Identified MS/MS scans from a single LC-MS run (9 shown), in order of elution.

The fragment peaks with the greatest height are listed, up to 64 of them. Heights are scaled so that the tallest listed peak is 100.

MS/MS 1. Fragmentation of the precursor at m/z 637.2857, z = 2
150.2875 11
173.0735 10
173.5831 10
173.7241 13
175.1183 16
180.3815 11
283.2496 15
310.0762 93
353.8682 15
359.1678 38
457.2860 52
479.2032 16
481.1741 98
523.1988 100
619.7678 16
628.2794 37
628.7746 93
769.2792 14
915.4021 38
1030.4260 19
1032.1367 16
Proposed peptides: {"SRDHNSSNNSR": "90%"}
Molecular formula: C46H76N22O21
Ions assigned: y1 at 175.1183, y8 at 915.4021, y9 at 1030.4260, b3 at 359.1678, b4-NH3 at 479.2032, precursor-H2O²⁺ at 628.2794, precursor-NH3²⁺ at 628.7746

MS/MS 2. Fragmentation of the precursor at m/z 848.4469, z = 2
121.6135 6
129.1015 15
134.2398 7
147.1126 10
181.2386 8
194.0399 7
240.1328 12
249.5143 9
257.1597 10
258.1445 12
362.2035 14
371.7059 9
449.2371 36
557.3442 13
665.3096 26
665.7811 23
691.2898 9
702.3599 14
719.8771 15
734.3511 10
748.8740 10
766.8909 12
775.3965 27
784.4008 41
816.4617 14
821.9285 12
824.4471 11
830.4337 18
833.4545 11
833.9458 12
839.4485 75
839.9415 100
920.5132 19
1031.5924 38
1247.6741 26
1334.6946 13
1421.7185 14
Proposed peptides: {"LSSLRASTSKSESSQK": "90%"}
Molecular formula: C68H122N22O28
Ions assigned: y1 at 147.1126, y3 at 362.2035, y4 at 449.2371, y6 at 665.3096, b5 at 557.3442, b8 at 816.4617, b10 at 1031.5924, b12 at 1247.6741, b13 at 1334.6946, b14 at 1421.7185, b15²⁺ at 775.3965, y1-H2O at 129.1015, y2-H2O at 257.1597, y2-NH3 at 258.1445, b14-H2O²⁺ at 702.3599, b15-NH3²⁺ at 766.8909, precursor-H2O²⁺ at 839.4485, precursor-NH3²⁺ at 839.9415

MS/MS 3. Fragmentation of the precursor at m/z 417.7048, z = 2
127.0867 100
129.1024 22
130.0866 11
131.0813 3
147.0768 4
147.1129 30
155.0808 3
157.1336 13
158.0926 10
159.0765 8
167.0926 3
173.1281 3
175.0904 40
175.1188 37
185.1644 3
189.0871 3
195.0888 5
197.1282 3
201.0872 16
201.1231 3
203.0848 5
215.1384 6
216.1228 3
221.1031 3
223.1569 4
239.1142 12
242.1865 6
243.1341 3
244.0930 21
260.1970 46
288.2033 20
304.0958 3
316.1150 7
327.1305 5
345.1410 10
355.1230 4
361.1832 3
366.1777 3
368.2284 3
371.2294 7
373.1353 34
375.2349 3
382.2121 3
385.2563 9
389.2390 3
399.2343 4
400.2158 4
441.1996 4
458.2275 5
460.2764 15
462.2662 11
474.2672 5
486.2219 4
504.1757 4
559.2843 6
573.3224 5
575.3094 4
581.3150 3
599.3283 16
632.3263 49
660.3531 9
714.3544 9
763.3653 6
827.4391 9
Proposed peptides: {"AMGDAEIK": "99%"}
Molecular formula: C34H59N9O13S
Ions assigned: y1 at 147.1129, y2 at 260.1970, y3 at 389.2390, y4 at 460.2764, y5 at 575.3094, y6 at 632.3263, y7 at 763.3653, b2 at 203.0848, y1-H2O at 129.1024, y1-NH3 at 130.0866, y2-H2O at 242.1865, y3-H2O at 371.2294, a2 at 175.0904, GDA internal at 244.0930, MGD internal at 304.0958, DAE internal at 316.1150, GDAE internal at 373.1353

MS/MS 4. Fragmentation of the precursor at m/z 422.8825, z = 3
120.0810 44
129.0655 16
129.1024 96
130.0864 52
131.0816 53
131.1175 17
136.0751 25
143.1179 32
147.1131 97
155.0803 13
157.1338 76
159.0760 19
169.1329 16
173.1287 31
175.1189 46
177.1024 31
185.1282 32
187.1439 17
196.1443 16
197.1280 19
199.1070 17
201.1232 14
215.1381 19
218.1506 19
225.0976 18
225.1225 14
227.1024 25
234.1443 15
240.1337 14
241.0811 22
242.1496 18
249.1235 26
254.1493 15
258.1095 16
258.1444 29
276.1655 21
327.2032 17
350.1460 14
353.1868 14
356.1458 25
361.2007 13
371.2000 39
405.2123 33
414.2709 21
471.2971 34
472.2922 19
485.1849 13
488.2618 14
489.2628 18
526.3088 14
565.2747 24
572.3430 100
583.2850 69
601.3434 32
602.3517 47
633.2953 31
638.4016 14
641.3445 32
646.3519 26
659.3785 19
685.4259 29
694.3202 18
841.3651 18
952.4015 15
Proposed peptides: {"LALQEEPDHSK": "99%"}
Molecular formula: C54H87N15O20
Ions assigned: y1 at 147.1131, y2 at 234.1443, y3 at 371.2000, y5 at 583.2850, y7 at 841.3651, b2 at 185.1282, y1-H2O at 129.1024, y1-NH3 at 130.0864, y3-H2O at 353.1868, y3-H2O²⁺ at 177.1024, y5-H2O at 565.2747, y6-H2O at 694.3202, y8-NH3 at 952.4015, a2 at 157.1338, PDH internal at 350.1460, EEP internal at 356.1458

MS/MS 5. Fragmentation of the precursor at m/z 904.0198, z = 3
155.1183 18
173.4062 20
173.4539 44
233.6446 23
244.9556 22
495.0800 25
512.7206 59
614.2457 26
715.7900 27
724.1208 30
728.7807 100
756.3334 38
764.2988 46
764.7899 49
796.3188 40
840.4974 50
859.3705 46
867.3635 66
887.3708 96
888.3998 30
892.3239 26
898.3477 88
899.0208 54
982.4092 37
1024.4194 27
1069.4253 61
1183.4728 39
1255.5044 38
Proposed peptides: {"RYESYGMHSDDDANSDASSAC[+57.0215]SER": "90%"}
Molecular formula: C105H156N34O47S2
Ions assigned: y7 at 796.3188, y8 at 867.3635, y10 at 1069.4253, y11 at 1183.4728, b6 at 756.3334, b7 at 887.3708, b8 at 1024.4194, b8²⁺ at 512.7206, b12²⁺ at 728.7807, b13²⁺ at 764.2988, precursor-NH3³⁺ at 898.3477

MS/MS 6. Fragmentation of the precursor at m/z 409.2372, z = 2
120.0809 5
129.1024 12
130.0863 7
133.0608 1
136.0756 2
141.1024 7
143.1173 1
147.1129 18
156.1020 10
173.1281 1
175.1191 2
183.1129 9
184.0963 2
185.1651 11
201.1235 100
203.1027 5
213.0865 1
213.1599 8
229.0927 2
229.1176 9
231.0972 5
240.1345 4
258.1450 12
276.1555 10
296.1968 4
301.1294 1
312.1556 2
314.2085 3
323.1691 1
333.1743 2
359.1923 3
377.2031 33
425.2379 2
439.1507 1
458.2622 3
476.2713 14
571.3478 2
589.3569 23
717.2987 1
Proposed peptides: {"DILVTEK": "98%"}
Molecular formula: C36H64N8O13
Ions assigned: y1 at 147.1129, y2 at 276.1555, y3 at 377.2031, y4 at 476.2713, y5 at 589.3569, b2 at 229.1176, y1-H2O at 129.1024, y1-NH3 at 130.0863, y2-H2O at 258.1450, y3-H2O at 359.1923, y4-H2O at 458.2622, y5-H2O at 571.3478, a2 at 201.1235, a3 at 314.2085, LV-CO internal at 185.1651, TE-CO internal at 203.1027, TE-H2O internal at 213.0865, LV internal at 213.1599, TE internal at 231.0972

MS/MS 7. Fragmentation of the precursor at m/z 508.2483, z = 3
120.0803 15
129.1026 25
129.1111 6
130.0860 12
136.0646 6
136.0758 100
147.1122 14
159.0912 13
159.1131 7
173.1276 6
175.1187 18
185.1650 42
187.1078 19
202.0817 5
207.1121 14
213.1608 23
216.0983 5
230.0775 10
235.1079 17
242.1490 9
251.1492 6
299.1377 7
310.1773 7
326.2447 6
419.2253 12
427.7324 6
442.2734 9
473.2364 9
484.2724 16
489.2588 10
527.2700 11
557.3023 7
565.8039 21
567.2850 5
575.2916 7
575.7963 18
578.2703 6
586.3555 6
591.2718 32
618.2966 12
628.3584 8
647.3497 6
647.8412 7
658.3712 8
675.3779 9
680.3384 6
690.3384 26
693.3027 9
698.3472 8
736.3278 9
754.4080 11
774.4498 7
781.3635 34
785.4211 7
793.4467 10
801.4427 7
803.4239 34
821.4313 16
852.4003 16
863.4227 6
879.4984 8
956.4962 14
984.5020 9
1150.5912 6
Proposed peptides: {"NDYYIRPQYYK": "99%"}
Molecular formula: C72H99N17O20
Ions assigned: y1 at 147.1122, y2 at 310.1773, y3 at 473.2364, y5 at 698.3472, y6²⁺ at 427.7324, y7²⁺ at 484.2724, y8²⁺ at 565.8039, b2 at 230.0775, y1-H2O at 129.1026, y1-NH3 at 130.0860, a2 at 202.0817, Y immonium at 136.0758

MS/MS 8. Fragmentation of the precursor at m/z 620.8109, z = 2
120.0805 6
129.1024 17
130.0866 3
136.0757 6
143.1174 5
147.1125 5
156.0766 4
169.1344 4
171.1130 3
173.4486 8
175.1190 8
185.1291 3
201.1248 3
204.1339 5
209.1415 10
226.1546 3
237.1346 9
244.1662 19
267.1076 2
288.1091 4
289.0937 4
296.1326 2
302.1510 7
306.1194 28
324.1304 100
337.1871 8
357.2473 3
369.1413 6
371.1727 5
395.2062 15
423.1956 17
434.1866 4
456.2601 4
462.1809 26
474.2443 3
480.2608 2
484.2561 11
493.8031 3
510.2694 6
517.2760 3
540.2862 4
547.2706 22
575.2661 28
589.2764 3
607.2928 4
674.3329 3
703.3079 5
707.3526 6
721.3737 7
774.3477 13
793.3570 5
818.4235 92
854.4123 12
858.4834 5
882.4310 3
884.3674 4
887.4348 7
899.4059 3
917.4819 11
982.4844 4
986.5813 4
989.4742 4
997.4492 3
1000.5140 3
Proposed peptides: {"GEHVPGFC[+57.0215]LPK": "99%"}
Molecular formula: C56H85N15O15S
Ions assigned: y1 at 147.1125, y2 at 244.1662, y3 at 357.2473, y4 at 517.2760, y6 at 721.3737, y7 at 818.4235, y8 at 917.4819, b3 at 324.1304, b4 at 423.1956, b8 at 884.3674, b9 at 997.4492, y1-H2O at 129.1024, y1-NH3 at 130.0866, y2-H2O at 226.1546, b3-H2O at 306.1194, a3 at 296.1326, HV internal at 237.1346, EH internal at 267.1076, PGF internal at 302.1510, C[+57.0215]LP internal at 371.1727, PGFC[+57.0215] internal at 462.1809, F immonium at 120.0805

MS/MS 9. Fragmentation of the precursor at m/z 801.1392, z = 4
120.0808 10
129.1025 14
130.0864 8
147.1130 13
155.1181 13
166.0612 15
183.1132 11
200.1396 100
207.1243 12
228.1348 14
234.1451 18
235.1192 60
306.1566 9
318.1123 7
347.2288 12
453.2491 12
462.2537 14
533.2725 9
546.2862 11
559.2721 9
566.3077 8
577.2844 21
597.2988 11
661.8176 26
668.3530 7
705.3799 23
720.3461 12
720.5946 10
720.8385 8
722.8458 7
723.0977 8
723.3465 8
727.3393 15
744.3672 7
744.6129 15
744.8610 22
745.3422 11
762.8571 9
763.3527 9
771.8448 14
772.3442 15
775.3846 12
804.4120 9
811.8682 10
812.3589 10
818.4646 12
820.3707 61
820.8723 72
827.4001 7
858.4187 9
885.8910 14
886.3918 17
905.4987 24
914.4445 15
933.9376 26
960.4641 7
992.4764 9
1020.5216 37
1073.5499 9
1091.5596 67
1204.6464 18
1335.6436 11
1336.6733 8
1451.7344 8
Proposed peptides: {"NIPHAFITHFNQEMADMIADSLKDDLSK": "99%"}
Molecular formula: C140H217N37O45S2
Ions assigned: y1 at 147.1130, y2 at 234.1451, y3 at 347.2288, y5 at 577.2844, y6 at 705.3799, y7 at 818.4646, y8 at 905.4987, y8²⁺ at 453.2491, y9 at 1020.5216, y10 at 1091.5596, y10²⁺ at 546.2862, y11 at 1204.6464, y12²⁺ at 668.3530, b2 at 228.1348, b4 at 462.2537, b13²⁺ at 775.3846, b16²⁺ at 933.9376, y1-H2O at 129.1025, y1-NH3 at 130.0864, y5-H2O at 559.2721, y10-H2O at 1073.5499, a2 at 200.1396, PH-CO internal at 207.1243, PH internal at 235.1192, PHA internal at 306.1566, MAD internal at 318.1123, PHAFI internal at 566.3077, F immonium at 120.0808

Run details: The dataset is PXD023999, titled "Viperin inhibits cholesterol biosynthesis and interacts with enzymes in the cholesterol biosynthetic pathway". Species of origin: Homo sapiens. The study asks how the antiviral protein viperin affects cholesterol biosynthesis and which proteins it binds. FLAG-tagged viperin or empty vector was expressed in HEK293T cells, and anti-FLAG immunoprecipitates were analysed by label-free proteomics in triplicate to define the viperin interactome. Sample conditions: strain: HEK293T; material: cells; genotype: 3x-FLAG-viperin overexpression; treatment: anti-FLAG pull-down; extract: anti-FLAG immunoprecipitation. The digesting enzyme was trypsin. Spectra were recorded on Orbitrap Fusion using HCD fragmentation.